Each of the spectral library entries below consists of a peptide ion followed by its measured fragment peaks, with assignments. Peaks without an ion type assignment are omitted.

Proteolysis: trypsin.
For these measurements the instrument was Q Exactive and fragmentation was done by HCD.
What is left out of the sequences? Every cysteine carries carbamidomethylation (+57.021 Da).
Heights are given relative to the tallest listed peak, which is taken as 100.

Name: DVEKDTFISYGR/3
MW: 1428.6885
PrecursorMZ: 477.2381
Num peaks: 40
102.0553 3 imm E
112.0872 3 imm R-NH3
120.0810 64 imm F
136.0757 21 imm Y
158.0923 7 y1-NH3
173.1285 8 int. IS-CO
175.1189 18 y1
187.1077 48 a2
201.1233 8 int. IS
215.1026 12 b2
215.1138 11 y2-NH3
217.0816 2 int. DT
223.1076 19 int. SY-CO
229.1180 4 int. VE
232.1404 15 y2
240.1341 10 int. EK-H2O
241.6213 2 y4++
244.1287 4 int. KD
251.1024 4 int. SY
258.1445 4 int. EK
344.1450 3 b3
345.1768 2 int. KDT
355.1609 3 int. EKD-H2O
373.1702 2 int. EKD
378.1771 4 y3-NH3
395.2038 19 y3
464.2256 2 y4-H2O
465.2063 3 y4-NH3
482.2358 100 y4
492.2469 5 int. KDTF
569.2564 3 b5-H2O
577.3096 2 y5-H2O
587.2672 8 b5
595.3198 23 y5
670.3035 5 b6-H2O
688.3146 11 b6
807.3892 3 a7
817.3716 5 b7-H2O
835.3821 8 b7
958.4635 4 y8
Certainty: firm